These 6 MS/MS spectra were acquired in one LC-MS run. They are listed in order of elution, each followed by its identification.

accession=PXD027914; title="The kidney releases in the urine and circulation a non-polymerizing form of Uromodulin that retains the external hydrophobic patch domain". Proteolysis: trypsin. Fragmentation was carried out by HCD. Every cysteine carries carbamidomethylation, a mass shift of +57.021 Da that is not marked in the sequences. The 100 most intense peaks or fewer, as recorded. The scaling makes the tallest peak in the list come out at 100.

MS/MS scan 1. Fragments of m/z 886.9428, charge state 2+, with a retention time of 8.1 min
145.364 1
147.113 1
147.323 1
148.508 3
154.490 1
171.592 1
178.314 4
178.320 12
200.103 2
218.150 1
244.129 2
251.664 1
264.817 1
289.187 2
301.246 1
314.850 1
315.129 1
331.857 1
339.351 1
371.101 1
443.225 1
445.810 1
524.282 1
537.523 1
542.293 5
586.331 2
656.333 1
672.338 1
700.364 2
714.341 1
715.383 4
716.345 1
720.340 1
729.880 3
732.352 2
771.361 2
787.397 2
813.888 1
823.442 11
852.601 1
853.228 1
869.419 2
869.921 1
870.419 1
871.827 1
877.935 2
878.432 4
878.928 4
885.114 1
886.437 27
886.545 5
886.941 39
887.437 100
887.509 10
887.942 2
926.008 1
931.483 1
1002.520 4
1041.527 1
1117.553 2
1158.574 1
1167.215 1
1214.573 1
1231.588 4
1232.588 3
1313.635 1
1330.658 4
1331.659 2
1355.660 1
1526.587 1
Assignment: AQDKVNDAAKENAEAAK
P(correct): 99%
Modified residues: none; Error: +0.6 ppm; Backbone bonds with an ion: 12 of 16
Identified fragments:
- 147.113: y1
- 200.103: b2
- 218.150: y2
- 244.129: int(DK)
- 289.187: y3
- 315.129: b3
- 443.225: b4
- 524.282: b5-H2O
- 542.293: b5
- 656.333: b6
- 714.341: y7-H2O
- 729.880: y14^2+
- 732.352: y7
- 771.361: b7
- 787.397: y15^2+
- 813.888: b16^2+
- 877.935: precursor-H2O^2+
- 878.432: precursor-NH3^2+
- 878.928: precursor-NH3^2+ 13C
- 886.941: precursor^2+
- 931.483: y9
- 1002.520: y10
- 1041.527: b10
- 1117.553: y11
- 1214.573: y12-NH3
- 1231.588: y12
- 1232.588: y12 13C
- 1313.635: y13-NH3
- 1330.658: y13
- 1331.659: y13 13C
- 1355.660: b13

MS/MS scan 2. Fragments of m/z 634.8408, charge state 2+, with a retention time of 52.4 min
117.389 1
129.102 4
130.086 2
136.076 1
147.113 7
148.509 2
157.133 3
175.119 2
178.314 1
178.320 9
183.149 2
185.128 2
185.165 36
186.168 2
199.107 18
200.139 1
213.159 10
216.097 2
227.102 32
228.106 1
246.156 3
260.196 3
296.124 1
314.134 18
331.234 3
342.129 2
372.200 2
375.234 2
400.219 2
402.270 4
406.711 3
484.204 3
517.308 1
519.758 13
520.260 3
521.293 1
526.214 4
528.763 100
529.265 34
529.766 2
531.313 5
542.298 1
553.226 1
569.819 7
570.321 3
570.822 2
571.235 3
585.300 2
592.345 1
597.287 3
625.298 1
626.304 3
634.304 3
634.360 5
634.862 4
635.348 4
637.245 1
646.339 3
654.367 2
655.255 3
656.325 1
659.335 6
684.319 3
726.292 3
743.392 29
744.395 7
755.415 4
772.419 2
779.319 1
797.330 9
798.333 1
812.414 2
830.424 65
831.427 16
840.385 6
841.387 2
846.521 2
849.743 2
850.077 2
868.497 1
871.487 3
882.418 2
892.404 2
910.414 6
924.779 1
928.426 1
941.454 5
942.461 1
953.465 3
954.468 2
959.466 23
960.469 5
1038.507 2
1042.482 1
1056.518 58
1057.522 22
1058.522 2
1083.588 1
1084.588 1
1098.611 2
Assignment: VIPESPDEAALK
P(correct): 99%
Modified residues: none; Error: +0.8 ppm; Backbone bonds with an ion: 11 of 11
Identified fragments:
- 129.102: y1-H2O
- 130.086: y1-NH3
- 147.113: y1
- 157.133: int(AL-CO)
- 185.128: int(AL)
- 185.165: a2
- 186.168: a2 13C
- 199.107: int(PE-CO)
- 213.159: b2
- 227.102: int(PE)
- 228.106: int(PE) 13C
- 260.196: y2
- 296.124: int(PES-H2O)
- 314.134: int(PES)
- 331.234: y3
- 342.129: int(PDE)
- 372.200: y7^2+
- 402.270: y4
- 406.711: y8-H2O^2+
- 484.204: int(PDEAA)
- 519.758: y10-H2O^2+
- 520.260: y10-H2O^2+ 13C
- 526.214: int(PESPD)
- 528.763: y10^2+
- 529.265: y10^2+ 13C
- 529.766: y10^2+ 13C2
- 531.313: y5
- 585.300: y11^2+
- 597.287: int(PDEAAL)
- 646.339: y6
- 655.255: int(PESPDE)
- 743.392: y7
- 744.395: y7 13C
- 812.414: y8-H2O
- 830.424: y8
- 831.427: y8 13C
- 941.454: y9-H2O
- 942.461: y9-H2O 13C
- 959.466: y9
- 960.469: y9 13C
- 1038.507: y10-H2O
- 1056.518: y10
- 1057.522: y10 13C
- 1058.522: y10 13C2

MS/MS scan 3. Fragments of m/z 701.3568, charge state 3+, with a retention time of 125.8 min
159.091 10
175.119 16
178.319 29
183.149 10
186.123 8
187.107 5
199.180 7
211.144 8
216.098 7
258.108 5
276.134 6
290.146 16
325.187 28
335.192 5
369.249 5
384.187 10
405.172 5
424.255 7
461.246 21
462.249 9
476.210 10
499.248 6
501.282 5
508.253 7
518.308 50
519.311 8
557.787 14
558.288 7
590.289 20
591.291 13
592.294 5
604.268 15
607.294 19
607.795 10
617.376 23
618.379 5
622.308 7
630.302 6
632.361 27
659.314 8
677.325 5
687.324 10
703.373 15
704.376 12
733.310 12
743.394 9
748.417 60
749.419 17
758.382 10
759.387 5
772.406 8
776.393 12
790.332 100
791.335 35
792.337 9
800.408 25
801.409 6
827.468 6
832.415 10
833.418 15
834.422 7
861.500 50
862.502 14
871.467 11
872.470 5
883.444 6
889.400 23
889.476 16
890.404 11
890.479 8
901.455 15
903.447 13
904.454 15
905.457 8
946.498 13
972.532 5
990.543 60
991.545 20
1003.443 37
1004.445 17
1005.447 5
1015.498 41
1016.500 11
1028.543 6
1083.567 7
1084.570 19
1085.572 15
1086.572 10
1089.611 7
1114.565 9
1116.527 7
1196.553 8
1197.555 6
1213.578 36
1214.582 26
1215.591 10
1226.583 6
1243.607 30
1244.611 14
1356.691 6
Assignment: VSAGSVFGALPLNVGEQADDR
P(correct): 99%
Modified residues: none; Error: +2.2 ppm; Backbone bonds with an ion: 13 of 20
Identified fragments:
- 175.119: y1
- 187.107: b2
- 216.098: int(SAG)
- 276.134: int(FGA)
- 290.146: y2
- 325.187: int(PLN)
- 384.187: b5-H2O
- 405.172: y3
- 424.255: int(PLNV)
- 476.210: y4
- 604.268: y5
- 607.294: y11^2+
- 607.795: y11^2+ 13C
- 733.310: y6
- 758.382: b9-H2O
- 759.387: b9-H2O 13C
- 776.393: b9
- 790.332: y7
- 791.335: y7 13C
- 792.337: y7 13C2
- 871.467: b10-H2O
- 872.470: b10-H2O 13C
- 889.400: y8
- 889.476: b10
- 890.404: y8 13C
- 890.479: b10 13C
- 1003.443: y9
- 1004.445: y9 13C
- 1005.447: y9 13C2
- 1116.527: y10
- 1196.553: y11-NH3
- 1197.555: y11-NH3 13C
- 1213.578: y11
- 1214.582: y11 13C
- 1215.591: y11 13C2
Likely interfering peptide: VRNEMGLTNVEIMVPFVR, charge 3, m/z 702.04; its peaks: y4 518.308, y5 617.376, b5 630.302, b6 687.324, y6 748.417, b7 800.408, y7 861.500, b8 901.455, y8 990.543, b9 1015.498, y9 1089.611, b10 1114.565, b11 1243.607, b12 1356.691

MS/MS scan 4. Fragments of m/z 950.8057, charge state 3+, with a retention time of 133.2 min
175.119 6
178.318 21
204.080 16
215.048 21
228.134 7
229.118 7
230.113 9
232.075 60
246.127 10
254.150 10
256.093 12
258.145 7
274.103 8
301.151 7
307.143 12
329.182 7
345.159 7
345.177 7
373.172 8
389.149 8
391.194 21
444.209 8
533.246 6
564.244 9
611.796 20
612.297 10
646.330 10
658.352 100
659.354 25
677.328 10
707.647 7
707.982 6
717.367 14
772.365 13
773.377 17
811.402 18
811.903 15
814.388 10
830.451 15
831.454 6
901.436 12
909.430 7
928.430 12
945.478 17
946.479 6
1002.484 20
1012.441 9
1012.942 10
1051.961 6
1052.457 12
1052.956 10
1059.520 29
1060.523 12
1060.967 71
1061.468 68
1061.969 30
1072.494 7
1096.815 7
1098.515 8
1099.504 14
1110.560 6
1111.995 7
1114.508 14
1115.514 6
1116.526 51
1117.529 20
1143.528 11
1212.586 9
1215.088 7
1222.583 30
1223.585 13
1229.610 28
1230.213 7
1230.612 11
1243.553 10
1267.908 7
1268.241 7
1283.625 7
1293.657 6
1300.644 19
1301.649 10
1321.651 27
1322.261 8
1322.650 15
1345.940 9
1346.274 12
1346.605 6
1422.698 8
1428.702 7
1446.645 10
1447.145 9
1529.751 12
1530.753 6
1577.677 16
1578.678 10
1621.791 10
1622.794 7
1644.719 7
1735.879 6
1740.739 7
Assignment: NRFDIALDNYVTQAINTQDPGISER
P(correct): 99%
Modified residues: none; Error: +0.3 ppm; Backbone bonds with an ion: 18 of 24
Identified fragments:
- 175.119: y1
- 228.134: int(IN)
- 229.118: int(DI)
- 230.113: int(TQ)
- 258.145: int(GIS)
- 301.151: int(TQA)
- 329.182: int(VTQ)
- 391.194: y3
- 533.246: b4
- 611.796: b10^2+
- 612.297: b10^2+ 13C
- 646.330: b5
- 658.352: y6
- 659.354: y6 13C
- 717.367: b6
- 773.377: y7
- 811.402: b14^2+
- 811.903: b14^2+ 13C
- 830.451: b7
- 831.454: b7 13C
- 901.436: y8
- 945.478: b8
- 946.479: b8 13C
- 1002.484: y9
- 1059.520: b9
- 1060.523: b9 13C
- 1098.515: y10-H2O
- 1099.504: y10-NH3
- 1116.526: y10
- 1117.529: y10 13C
- 1212.586: y11-NH3
- 1222.583: b10
- 1223.585: b10 13C
- 1229.610: y11
- 1230.612: y11 13C
- 1283.625: y12-NH3
- 1293.657: a11
- 1300.644: y12
- 1301.649: y12 13C
- 1321.651: b11
- 1322.650: b11 13C
- 1422.698: b12
- 1428.702: y13
- 1529.751: y14
- 1530.753: y14 13C
- 1621.791: b14
- 1622.794: b14 13C
Likely interfering peptide: ACIDTGVAYLDTAIHEEPGKVCETPPWYGNYEWNHLQECK, charge 5, m/z 951.03; its peaks: b2 232.075, y2 307.143, b3 345.159, y4 564.244, y5 677.328, y6 814.388, y7 928.430, y8 1114.508, y9 1243.553, y12 1577.677, y13 1740.739

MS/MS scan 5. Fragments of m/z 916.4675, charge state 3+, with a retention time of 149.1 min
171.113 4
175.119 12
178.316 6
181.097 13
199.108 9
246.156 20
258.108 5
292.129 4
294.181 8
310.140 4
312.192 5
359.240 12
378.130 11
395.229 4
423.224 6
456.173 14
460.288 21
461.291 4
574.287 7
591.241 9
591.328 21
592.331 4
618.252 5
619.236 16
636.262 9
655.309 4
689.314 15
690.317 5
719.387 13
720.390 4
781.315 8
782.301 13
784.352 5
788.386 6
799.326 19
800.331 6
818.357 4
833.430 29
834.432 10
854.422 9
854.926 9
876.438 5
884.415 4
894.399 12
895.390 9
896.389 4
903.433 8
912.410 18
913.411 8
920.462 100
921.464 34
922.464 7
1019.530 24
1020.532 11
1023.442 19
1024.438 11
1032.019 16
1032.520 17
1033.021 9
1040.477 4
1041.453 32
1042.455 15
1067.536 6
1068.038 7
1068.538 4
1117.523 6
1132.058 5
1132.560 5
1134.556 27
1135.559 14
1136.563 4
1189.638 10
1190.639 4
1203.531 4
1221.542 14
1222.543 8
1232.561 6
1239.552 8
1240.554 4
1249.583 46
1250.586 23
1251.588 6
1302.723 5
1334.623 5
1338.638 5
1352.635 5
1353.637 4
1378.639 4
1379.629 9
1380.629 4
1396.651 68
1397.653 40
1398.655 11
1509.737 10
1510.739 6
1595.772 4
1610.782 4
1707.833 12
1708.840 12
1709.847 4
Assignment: SAVNLEAPWALSGLGQLHDAIQDADR
P(correct): 90%
Modified residues: none; Error: +4.8 ppm; Backbone bonds with an ion: 9 of 25
Identified fragments:
- 175.119: y1
- 181.097: y3^2+
- 788.386: y7
- 1023.442: y9-NH3
- 1024.438: y9-NH3 13C
- 1032.019: y19^2+
- 1032.520: y19^2+ 13C
- 1033.021: y19^2+ 13C2
- 1040.477: y9
- 1067.536: y20^2+
- 1068.038: y20^2+ 13C
- 1068.538: y20^2+ 13C2
- 1132.058: y21^2+
- 1132.560: y21^2+ 13C
- 1338.638: y12
- 1595.772: y15

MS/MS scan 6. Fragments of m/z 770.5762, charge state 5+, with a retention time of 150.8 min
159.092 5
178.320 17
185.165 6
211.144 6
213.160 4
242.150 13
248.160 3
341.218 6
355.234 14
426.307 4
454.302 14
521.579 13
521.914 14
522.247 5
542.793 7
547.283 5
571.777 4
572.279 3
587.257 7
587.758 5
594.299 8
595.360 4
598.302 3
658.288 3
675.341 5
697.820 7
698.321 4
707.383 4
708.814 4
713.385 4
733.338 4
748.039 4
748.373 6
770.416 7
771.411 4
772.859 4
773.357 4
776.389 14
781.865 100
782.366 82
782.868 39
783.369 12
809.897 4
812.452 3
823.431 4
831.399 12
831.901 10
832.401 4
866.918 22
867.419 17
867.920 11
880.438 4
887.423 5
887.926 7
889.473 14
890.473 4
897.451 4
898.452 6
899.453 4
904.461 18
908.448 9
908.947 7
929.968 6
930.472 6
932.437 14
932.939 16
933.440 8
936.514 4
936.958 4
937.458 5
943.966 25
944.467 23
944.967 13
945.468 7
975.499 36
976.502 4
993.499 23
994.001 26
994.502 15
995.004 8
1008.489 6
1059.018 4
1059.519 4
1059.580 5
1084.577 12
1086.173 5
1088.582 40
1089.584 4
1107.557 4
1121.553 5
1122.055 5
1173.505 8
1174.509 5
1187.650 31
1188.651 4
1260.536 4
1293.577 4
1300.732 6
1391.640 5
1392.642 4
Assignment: LPVWVANYVLMHYGDGAVMAVPAHDERDFEFATK
P(correct): 99%
Modified residues: none; Error: -1.2 ppm; Backbone bonds with an ion: 12 of 33
Identified fragments:
- 159.092: immonium W
- 211.144: b2
- 248.160: y2
- 521.579: y13^3+
- 521.914: y13^3+ 13C
- 522.247: y13^3+ 13C2
- 571.777: y9^2+
- 572.279: y9^2+ 13C
- 595.360: b5
- 697.820: y11^2+
- 698.321: y11^2+ 13C
- 733.338: y12^2+
- 772.859: y13-H2O^2+
- 773.357: y13-H2O^2+ 13C
- 781.865: y13^2+
- 782.366: y13^2+ 13C
- 782.868: y13^2+ 13C2
- 783.369: y13^2+ 13C3
- 831.399: y14^2+
- 831.901: y14^2+ 13C
- 832.401: y14^2+ 13C2
- 866.918: y15^2+
- 867.419: y15^2+ 13C
- 867.920: y15^2+ 13C2
- 908.448: b16^2+
- 908.947: b16^2+ 13C
- 932.437: y16^2+
- 932.939: y16^2+ 13C
- 933.440: y16^2+ 13C2
- 943.966: b17^2+
- 944.467: b17^2+ 13C
- 944.967: b17^2+ 13C2
- 945.468: b17^2+ 13C3
- 993.499: b18^2+
- 994.001: b18^2+ 13C
- 994.502: b18^2+ 13C2
- 995.004: b18^2+ 13C3
- 1008.489: y18-H2O^2+
- 1059.018: b19^2+
- 1059.519: b19^2+ 13C
Likely interfering peptide: GAIIVLADDIEATLK, charge 2, m/z 771.44; its peaks: b3 242.150, b4 355.234, b5 454.302, y8 904.461, y9 975.499, y10 1088.582, y11 1187.650, y12 1300.732